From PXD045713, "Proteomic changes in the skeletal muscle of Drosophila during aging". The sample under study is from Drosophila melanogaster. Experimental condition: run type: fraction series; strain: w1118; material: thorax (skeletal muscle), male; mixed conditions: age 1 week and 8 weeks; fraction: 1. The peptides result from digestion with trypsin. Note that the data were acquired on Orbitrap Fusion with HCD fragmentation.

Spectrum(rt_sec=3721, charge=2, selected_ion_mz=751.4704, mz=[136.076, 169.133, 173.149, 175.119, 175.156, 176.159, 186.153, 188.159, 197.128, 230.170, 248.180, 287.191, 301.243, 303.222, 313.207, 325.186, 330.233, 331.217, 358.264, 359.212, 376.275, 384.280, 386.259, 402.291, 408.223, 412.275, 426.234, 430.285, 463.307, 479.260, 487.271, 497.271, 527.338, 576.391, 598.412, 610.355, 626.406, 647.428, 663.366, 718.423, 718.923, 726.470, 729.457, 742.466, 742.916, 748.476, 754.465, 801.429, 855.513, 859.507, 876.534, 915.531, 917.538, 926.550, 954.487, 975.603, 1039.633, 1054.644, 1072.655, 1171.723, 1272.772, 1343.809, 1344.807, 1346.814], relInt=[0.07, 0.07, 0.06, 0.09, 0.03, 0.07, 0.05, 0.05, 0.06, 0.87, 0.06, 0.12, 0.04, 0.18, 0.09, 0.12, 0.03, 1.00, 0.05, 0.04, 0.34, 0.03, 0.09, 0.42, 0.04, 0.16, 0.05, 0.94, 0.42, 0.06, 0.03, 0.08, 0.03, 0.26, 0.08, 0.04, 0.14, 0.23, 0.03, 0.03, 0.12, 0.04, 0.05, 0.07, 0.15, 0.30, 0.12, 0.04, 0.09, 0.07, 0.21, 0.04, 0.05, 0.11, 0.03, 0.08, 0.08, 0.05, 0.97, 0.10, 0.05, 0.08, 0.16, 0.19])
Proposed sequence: [+229.1629]-TVPVQTALSK[+229.1629] (99%)
Molecular formula: C62[13C]8H122N14[15N]2O19; Error: -1.2 ppm; Measured neutral mass: 1500.926 Da
Peak labels: int. VP-CO 169.133 | int. VP 197.128 | tag ion 230.170 | a1 303.222 | int. PVQ 325.186 | b1 331.217 | y1-H2O 358.264 | y1 376.275 | a2 402.291 | b2-H2O 412.275 | int. PVQT 426.234 | b2 430.285 | y2 463.307 | int. PVQTA 497.271 | b3 527.338 | y3 576.391 | a4 598.412 | int. PVQTAL 610.355 | b4 626.406 | y4 647.428 | a5 726.470 | p-H2O(2+) 742.466 | y5 748.476 | b5 754.465 | b6 855.513 | y6-NH3 859.507 | y6 876.534 | b7 926.550 | y7 975.603 | b8 1039.633 | y8-H2O 1054.644 | y8 1072.655 | y9 1171.723